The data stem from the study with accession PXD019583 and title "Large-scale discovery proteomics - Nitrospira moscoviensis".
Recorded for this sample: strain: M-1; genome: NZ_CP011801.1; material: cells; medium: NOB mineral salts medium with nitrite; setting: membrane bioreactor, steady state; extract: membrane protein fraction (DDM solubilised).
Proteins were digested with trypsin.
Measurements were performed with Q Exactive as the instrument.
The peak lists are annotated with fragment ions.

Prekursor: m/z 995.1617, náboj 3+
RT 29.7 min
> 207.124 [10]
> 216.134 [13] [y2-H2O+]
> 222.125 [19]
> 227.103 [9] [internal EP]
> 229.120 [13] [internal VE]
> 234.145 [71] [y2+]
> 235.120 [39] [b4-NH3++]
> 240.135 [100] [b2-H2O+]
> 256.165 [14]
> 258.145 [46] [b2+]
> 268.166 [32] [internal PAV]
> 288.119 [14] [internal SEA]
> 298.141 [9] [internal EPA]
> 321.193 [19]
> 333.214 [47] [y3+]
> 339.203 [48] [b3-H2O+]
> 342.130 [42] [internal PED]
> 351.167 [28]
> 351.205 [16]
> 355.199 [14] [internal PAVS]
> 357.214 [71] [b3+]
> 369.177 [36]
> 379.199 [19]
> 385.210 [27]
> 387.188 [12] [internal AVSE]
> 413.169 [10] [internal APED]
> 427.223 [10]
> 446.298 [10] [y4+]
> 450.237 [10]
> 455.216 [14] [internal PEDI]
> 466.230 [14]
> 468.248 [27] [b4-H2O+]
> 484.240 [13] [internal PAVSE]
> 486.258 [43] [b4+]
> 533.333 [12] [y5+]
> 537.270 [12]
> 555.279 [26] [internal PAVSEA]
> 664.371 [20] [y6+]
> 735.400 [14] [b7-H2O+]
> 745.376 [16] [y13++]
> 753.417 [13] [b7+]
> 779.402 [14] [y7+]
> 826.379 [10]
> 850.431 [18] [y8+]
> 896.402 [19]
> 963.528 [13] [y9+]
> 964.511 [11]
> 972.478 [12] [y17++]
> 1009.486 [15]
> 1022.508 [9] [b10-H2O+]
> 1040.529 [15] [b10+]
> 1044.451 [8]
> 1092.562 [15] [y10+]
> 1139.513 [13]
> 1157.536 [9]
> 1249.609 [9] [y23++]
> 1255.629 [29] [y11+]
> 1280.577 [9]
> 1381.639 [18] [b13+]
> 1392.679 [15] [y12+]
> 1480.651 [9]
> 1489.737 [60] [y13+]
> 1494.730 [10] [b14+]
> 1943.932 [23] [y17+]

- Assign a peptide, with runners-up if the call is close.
  EKVEPAVSEAPEDIPHYELADMSIVSK
Chance of being right: 0.99